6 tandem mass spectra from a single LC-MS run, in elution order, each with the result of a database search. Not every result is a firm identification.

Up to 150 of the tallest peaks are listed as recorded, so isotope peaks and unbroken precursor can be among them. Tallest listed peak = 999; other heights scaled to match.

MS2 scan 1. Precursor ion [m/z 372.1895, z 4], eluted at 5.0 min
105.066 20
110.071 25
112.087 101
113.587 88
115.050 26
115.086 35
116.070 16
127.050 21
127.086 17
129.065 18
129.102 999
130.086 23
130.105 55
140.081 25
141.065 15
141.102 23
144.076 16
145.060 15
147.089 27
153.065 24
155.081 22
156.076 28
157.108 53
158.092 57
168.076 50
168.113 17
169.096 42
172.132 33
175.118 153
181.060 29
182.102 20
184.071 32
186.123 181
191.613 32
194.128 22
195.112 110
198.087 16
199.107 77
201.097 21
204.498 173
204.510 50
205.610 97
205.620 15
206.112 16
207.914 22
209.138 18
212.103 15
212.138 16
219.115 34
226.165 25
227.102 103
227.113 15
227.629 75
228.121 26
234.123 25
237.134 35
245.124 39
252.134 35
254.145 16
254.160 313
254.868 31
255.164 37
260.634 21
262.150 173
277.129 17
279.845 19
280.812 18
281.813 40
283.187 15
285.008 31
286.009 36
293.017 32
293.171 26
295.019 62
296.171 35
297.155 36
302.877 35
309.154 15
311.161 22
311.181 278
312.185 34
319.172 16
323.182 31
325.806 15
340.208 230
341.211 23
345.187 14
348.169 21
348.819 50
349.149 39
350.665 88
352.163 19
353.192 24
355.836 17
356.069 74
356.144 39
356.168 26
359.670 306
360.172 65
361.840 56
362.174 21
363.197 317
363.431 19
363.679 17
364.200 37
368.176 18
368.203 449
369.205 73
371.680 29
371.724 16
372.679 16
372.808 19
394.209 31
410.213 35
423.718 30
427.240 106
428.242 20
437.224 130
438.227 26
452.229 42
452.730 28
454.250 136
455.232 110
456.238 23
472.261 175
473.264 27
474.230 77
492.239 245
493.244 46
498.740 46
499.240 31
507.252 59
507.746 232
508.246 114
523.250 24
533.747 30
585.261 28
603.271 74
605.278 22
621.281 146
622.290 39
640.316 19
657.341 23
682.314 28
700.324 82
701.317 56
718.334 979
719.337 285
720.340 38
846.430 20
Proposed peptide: RPGGSQGKPEETSR
How sure: 99%
Mods: none; Intensity explained: 62%; Stretches of unproven order: R1-P2
Assigned peaks: 175.118 y1 | 262.150 y2 | 363.197 y3 | 182.102 y3 2+ | 492.239 y4 | 621.281 y5 | 718.334 y6 | 359.670 y6 2+ | 846.430 y7 | 423.718 y7 2+ | 452.229 y8 2+ | 254.160 b2 | 311.181 b3 | 368.203 b4 | 455.232 b5 | 228.121 b5 2+ | 640.316 b7 | 157.108 y1-H2O | 158.092 y1-NH3 | 245.124 y2-NH3 | 345.187 y3-H2O | 474.230 y4-H2O | 603.271 y5-H2O | 700.324 y6-H2O | 350.665 y6-H2O 2+ | 507.252 y9-H2O 2+ | 507.746 y9-NH3 2+ | 237.134 b2-NH3 | 293.171 b3-H2O | 147.089 b3-H2O 2+ | 437.224 b5-H2O | 219.115 b5-H2O 2+ | 226.165 a2 | 283.187 a3 | 340.208 a4 | 427.240 a5 | 115.050 internal GG | 127.050 internal GS-H2O | 127.086 internal PG-CO | 145.060 internal GS | 155.081 internal PG | 186.123 internal GK | 199.107 internal PE-CO | 212.103 internal PGG | 227.102 internal PE | 356.144 internal PEE | 112.087 imm. R-NH3 | 255.164 b2 iso1 | 312.185 b3 iso1 | 341.211 a4 iso1 | 360.172 y6 2+ iso1 | 364.200 y3 iso1 | 369.205 b4 iso1 | 428.242 a5 iso1 | 438.227 b5-H2O iso1 | 452.730 y8 2+ iso1 | 456.238 b5 iso1 | 493.244 y4 iso1 | 508.246 y9-NH3 2+ iso1 | 622.290 y5 iso1 | 719.337 y6 iso1 | 720.340 y6 iso2

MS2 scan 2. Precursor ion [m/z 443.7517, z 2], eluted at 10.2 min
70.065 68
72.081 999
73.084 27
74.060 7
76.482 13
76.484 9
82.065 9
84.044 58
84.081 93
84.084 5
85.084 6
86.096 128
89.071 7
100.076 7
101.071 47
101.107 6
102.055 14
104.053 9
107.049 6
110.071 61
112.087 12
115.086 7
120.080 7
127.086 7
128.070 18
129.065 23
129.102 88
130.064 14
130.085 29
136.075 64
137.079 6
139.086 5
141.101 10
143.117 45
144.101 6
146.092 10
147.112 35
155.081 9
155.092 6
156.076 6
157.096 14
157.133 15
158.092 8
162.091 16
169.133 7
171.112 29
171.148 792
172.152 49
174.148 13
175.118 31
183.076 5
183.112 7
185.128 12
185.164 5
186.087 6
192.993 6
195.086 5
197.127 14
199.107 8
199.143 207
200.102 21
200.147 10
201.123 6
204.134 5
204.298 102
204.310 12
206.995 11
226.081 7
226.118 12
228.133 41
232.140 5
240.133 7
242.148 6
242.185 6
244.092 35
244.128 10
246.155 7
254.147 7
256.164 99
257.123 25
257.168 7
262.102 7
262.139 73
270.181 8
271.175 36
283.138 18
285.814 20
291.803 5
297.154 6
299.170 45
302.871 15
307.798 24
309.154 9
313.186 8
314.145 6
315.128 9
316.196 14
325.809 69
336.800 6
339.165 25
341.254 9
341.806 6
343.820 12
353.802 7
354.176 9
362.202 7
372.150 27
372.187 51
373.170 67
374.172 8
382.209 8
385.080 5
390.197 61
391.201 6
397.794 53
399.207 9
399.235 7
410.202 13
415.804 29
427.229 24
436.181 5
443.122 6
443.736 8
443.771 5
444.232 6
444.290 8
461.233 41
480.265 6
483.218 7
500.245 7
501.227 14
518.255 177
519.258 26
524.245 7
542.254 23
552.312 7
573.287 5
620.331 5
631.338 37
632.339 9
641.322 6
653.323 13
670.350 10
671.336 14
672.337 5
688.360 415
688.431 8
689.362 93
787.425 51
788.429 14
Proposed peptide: VVGLGAQDK
How sure: 99%
Mods: none; Intensity explained: 76%; Stretches of unproven order: none
Assigned peaks: 147.112 y1 | 262.139 y2 | 390.197 y3 | 461.233 y4 | 518.255 y5 | 631.338 y6 | 688.360 y7 | 787.425 y8 | 199.143 b2 | 256.164 b3 | 129.102 y1-H2O | 130.085 y1-NH3 | 244.128 y2-H2O | 372.187 y3-H2O | 373.170 y3-NH3 | 500.245 y5-H2O | 501.227 y5-NH3 | 670.350 y7-H2O | 671.336 y7-NH3 | 171.148 a2 | 129.065 internal GA | 143.117 internal GL-CO | 157.096 internal VG | 171.112 internal GL | 200.102 internal AQ | 228.133 internal GLG | 242.148 internal LGA | 244.092 internal QD | 257.123 internal GAQ | 270.181 internal VGL | 299.170 internal GLGA | 315.128 internal AQD | 372.150 internal GAQD | 72.081 imm. V | 84.044 imm. Q-NH3 | 84.081 imm. K-NH3 | 86.096 imm. L/I | 101.071 imm. Q | 101.107 imm. K | 73.084 imm. V iso1 | 85.084 imm. K-NH3 iso1 | 172.152 a2 iso1 | 200.147 b2 iso1 | 257.168 b3 iso1 | 374.172 y3-NH3 iso1 | 391.201 y3 iso1 | 519.258 y5 iso1 | 632.339 y6 iso1 | 672.337 y7-NH3 iso1 | 689.362 y7 iso1 | 788.429 y8 iso1

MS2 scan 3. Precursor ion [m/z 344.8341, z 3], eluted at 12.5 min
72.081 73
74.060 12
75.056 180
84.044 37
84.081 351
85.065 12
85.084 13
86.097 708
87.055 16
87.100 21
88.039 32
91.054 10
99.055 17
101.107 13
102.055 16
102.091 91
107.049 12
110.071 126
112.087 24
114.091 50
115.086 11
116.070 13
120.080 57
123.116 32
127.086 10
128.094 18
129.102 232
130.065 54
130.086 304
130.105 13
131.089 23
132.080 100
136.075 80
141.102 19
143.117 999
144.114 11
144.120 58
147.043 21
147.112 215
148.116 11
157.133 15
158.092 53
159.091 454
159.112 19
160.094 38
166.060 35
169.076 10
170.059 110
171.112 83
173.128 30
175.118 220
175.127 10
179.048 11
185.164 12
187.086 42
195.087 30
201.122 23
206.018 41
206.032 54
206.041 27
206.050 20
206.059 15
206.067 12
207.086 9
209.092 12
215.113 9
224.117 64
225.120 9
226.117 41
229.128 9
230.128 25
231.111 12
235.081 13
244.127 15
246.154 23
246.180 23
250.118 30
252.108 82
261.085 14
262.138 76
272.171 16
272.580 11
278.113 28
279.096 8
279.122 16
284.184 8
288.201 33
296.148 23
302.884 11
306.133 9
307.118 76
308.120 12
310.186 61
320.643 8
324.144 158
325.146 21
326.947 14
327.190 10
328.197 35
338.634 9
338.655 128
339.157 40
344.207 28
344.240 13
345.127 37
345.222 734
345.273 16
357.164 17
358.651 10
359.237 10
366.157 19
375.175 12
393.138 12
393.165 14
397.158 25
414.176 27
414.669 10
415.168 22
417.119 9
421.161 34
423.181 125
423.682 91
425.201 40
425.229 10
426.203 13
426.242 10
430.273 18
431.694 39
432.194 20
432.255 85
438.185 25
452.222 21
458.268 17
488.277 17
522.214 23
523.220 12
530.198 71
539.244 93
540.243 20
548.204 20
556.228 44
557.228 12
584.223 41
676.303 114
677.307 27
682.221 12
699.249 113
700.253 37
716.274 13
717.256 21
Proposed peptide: GIWHNYDK
How sure: 99%
Mods: none; Intensity explained: 58%; Stretches of unproven order: G1-I2
Assigned peaks: 147.112 y1 | 74.060 y1 2+ | 262.138 y2 | 425.201 y3 | 539.244 y4 | 676.303 y5 | 338.655 y5 2+ | 431.694 y6 2+ | 171.112 b2 | 129.102 y1-H2O | 130.086 y1-NH3 | 244.127 y2-H2O | 522.214 y4-NH3 | 423.181 y6-NH3 2+ | 143.117 a2 | 250.118 internal NY-CO | 252.108 internal HN | 278.113 internal NY | 279.096 internal YD | 296.148 internal WH-CO | 324.144 internal WH | 393.138 internal NYD | 415.168 internal HNY | 438.185 internal WHN | 530.198 internal HNYD | 84.081 imm. K-NH3 | 86.097 imm. L/I | 87.055 imm. N | 88.039 imm. D | 101.107 imm. K | 110.071 imm. H | 136.075 imm. Y | 159.091 imm. W | 85.084 imm. K-NH3 iso1 | 87.100 imm. L/I iso1 | 130.105 y1-H2O iso1 | 131.089 y1-NH3 iso1 | 144.120 a2 iso1 | 148.116 y1 iso1 | 160.094 imm. W iso1 | 325.146 internal WH iso1 | 339.157 y5 2+ iso1 | 423.682 y6-NH3 2+ iso1 | 426.203 y3 iso1 | 432.194 y6 2+ iso1 | 523.220 y4-NH3 iso1 | 540.243 y4 iso1 | 677.307 y5 iso1

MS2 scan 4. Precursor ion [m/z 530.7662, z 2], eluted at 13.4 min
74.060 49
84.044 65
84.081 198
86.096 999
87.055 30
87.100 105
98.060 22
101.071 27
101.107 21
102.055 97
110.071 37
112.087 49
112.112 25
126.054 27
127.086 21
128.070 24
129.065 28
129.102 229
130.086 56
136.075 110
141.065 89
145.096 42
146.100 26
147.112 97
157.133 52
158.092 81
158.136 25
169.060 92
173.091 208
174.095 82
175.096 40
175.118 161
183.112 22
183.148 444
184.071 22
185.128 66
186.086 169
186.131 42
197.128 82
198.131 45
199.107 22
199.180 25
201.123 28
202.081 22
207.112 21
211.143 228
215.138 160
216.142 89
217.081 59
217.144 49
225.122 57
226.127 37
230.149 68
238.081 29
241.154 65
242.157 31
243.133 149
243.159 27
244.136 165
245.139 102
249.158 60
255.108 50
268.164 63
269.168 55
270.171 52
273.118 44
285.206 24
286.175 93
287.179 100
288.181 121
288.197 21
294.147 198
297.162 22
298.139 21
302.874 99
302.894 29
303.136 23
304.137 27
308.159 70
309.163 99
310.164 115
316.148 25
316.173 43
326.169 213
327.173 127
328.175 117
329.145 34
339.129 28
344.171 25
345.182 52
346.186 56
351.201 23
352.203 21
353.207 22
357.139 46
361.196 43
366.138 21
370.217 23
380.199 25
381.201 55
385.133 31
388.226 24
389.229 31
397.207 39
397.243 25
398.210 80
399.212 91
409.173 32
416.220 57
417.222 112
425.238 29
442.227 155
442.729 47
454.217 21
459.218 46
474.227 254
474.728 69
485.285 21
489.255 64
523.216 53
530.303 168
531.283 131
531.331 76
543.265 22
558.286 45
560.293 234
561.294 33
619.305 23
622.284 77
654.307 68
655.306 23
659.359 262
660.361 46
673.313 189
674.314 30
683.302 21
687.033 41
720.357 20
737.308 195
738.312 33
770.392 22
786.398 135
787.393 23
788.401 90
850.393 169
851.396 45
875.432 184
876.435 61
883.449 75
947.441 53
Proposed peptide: IPLDVNDM[Oxidation]K
How sure: 90%
Mods: oxidation on M8; Intensity explained: 40%; Stretches of unproven order: none
Assigned peaks: 147.112 y1 | 294.147 y2 | 409.173 y3 | 523.216 y4 | 622.284 y5 | 737.308 y6 | 850.393 y7 | 947.441 y8 | 474.227 y8 2+ | 211.143 b2 | 129.102 y1-H2O | 130.086 y1-NH3 | 230.149 y2-CH4SO | 459.218 y4-CH4SO | 558.286 y5-CH4SO | 303.136 y5-NH3 2+ | 673.313 y6-CH4SO | 786.398 y7-CH4SO | 883.449 y8-CH4SO | 442.227 y8-CH4SO 2+ | 183.148 a2 | 326.169 internal PLD | 329.145 internal DVN | 425.238 internal PLDV | 654.307 internal PLDVND | 84.081 imm. K-NH3 | 86.096 imm. L/I | 87.055 imm. N | 101.107 imm. K | 87.100 imm. L/I iso1 | 442.729 y8-CH4SO 2+ iso1 | 474.728 y8 2+ iso1 | 655.306 internal PLDVND iso1 | 674.314 y6-CH4SO iso1 | 738.312 y6 iso1 | 851.396 y7 iso1

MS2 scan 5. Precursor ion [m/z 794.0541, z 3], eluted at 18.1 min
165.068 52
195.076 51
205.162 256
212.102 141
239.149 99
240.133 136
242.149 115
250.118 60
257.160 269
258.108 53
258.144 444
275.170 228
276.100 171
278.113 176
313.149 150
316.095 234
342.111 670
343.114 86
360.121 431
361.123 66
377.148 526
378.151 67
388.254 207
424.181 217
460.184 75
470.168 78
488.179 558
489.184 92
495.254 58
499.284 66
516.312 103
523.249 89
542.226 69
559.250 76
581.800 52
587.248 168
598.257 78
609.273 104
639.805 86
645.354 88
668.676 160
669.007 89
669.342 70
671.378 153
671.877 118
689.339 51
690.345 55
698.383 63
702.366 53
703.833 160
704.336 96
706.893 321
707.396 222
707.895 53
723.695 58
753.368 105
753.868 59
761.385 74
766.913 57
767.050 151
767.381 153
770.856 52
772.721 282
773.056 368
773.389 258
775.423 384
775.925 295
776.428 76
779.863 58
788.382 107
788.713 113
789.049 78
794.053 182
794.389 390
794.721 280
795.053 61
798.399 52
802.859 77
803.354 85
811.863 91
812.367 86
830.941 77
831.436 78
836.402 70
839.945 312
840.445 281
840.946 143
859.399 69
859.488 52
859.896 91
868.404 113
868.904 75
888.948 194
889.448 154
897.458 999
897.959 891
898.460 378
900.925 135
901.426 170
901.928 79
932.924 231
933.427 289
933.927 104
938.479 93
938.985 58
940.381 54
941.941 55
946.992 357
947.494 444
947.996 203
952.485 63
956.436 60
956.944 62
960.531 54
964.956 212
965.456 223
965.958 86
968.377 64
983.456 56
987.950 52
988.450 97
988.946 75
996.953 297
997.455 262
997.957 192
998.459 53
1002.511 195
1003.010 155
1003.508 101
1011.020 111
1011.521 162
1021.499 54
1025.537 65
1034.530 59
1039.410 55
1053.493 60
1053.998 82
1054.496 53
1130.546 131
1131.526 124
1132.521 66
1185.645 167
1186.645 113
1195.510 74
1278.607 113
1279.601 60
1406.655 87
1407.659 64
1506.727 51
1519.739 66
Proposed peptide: [Gln->pyro-Glu]-QTM[Oxidation]QVDEHARPQTTLEQLQK
How sure: 99%
Mods: cyclisation to pyroglutamate on the N-terminus and oxidation on M3; Intensity explained: 76%; Stretches of unproven order: Q1-M3, P11-Q12, Q19-K20
Assigned peaks: 275.170 y2 | 388.254 y3 | 516.312 y4 | 645.354 y5 | 859.488 y7 | 960.531 y8 | 1185.645 y10 | 671.378 y11 2+ | 706.893 y12 2+ | 775.423 y13 2+ | 839.945 y14 2+ | 897.458 y15 2+ | 946.992 y16 2+ | 1011.020 y17 2+ | 360.121 b3 | 488.179 b4 | 587.248 b5 | 968.377 b8 | 1039.410 b9 | 1195.510 b10 | 598.257 b10 2+ | 811.863 b14 2+ | 868.404 b15 2+ | 932.924 b16 2+ | 996.953 b17 2+ | 1053.493 b18 2+ | 257.160 y2-H2O | 258.144 y2-NH3 | 499.284 y4-NH3 | 698.383 y12-NH3 2+ | 766.913 y13-NH3 2+ | 830.941 y14-H2O 2+ | 888.948 y15-NH3 2+ | 938.479 y16-NH3 2+ | 1002.511 y17-NH3 2+ | 195.076 b2-H2O | 342.111 b3-H2O | 424.181 b4-CH4SO | 470.168 b4-H2O | 523.249 b5-CH4SO | 802.859 b14-H2O 2+ | 803.354 b14-NH3 2+ | 859.399 b15-H2O 2+ | 859.896 b15-NH3 2+ | 987.950 b17-H2O 2+ | 460.184 a4 | 559.250 a5 | 940.381 a8 | 772.721 prec-CH4SO 3+ | 788.382 prec-NH3 3+ | 794.053 prec 3+ | 242.149 internal QL | 258.108 internal EQ | 276.100 internal M[Oxidation]Q | 377.148 internal TM[Oxidation]Q | 343.114 b3-H2O iso1 | 361.123 b3 iso1 | 378.151 internal TM[Oxidation]Q iso1 | 489.184 b4 iso1 | 671.877 y11 2+ iso1 | 707.396 y12 2+ iso1 | 707.895 y12 2+ iso2 | 773.056 prec-CH4SO 3+ iso1 | 773.389 prec-CH4SO 3+ iso2 | 775.925 y13 2+ iso1 | 776.428 y13 2+ iso2 | 788.713 prec-NH3 3+ iso1 | 789.049 prec-NH3 3+ iso2 | 794.389 prec 3+ iso1 | 794.721 prec 3+ iso2 | 795.053 prec 3+ iso3 | 812.367 b14 2+ iso1 | 831.436 y14-H2O 2+ iso1 | 840.445 y14 2+ iso1 | 840.946 y14 2+ iso2 | 868.904 b15 2+ iso1 | 889.448 y15-NH3 2+ iso1 | 897.959 y15 2+ iso1 | 898.460 y15 2+ iso2 | 933.427 b16 2+ iso1 | 933.927 b16 2+ iso2 | 938.985 y16-NH3 2+ iso1 | 947.494 y16 2+ iso1 | 947.996 y16 2+ iso2 | 988.450 b17-H2O 2+ iso1 | 988.946 b17-H2O 2+ iso2 | 997.455 b17 2+ iso1 | 997.957 b17 2+ iso2 | 998.459 b17 2+ iso3 | 1003.010 y17-NH3 2+ iso1 | 1003.508 y17-NH3 2+ iso2 | 1011.521 y17 2+ iso1 | 1053.998 b18 2+ iso1 | 1054.496 b18 2+ iso2 | 1186.645 y10 iso1

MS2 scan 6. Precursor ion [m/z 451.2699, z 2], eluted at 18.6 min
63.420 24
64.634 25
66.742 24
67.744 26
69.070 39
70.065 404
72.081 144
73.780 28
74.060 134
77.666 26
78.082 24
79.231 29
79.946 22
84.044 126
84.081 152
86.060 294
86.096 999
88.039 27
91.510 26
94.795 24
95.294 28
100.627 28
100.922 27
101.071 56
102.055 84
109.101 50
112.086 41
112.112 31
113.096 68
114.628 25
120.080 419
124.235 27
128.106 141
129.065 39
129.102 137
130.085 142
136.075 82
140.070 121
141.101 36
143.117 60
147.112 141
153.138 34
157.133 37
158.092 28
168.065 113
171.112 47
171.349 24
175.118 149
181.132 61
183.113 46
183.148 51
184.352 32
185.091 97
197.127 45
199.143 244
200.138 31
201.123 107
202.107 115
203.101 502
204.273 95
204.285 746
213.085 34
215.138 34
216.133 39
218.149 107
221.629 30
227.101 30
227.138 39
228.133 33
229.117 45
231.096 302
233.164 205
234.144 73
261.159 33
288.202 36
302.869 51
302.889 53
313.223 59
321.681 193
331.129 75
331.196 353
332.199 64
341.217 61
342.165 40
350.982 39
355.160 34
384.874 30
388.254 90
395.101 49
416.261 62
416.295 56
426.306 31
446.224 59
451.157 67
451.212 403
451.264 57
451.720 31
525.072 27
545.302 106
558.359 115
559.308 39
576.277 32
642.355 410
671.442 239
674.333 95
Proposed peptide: TELGLGIAK
How sure: 70%
Assigned peaks: 147.112 y1 | 218.149 y2 | 388.254 y4 | 558.359 y6 | 671.442 y7 | 231.096 b2 | 129.102 y1-H2O | 130.085 y1-NH3 | 200.138 y2-H2O | 201.123 y2-NH3 | 313.223 y3-H2O | 213.085 b2-H2O | 74.060 a1 | 203.101 a2 | 228.133 internal GLG | 341.217 internal LGLG | 84.044 imm. E-H2O | 84.081 imm. K-NH3 | 86.096 imm. L/I | 102.055 imm. E

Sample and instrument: This sample is of Mus musculus origin. Heart lysates in RIPA buffer immunoprecipitated with anti-DBT, anti-MCCA or IgG on protein G beads; tryptic peptides analysed label-free by nanoLC C18 on Q Exactive HF, positive ESI, data-dependent acquisition. Conditions of this sample: genotype: wild type; treatment: anti-DBT antibody pull-down. Proteolysis: trypsin. The data were collected using HCD fragmentation.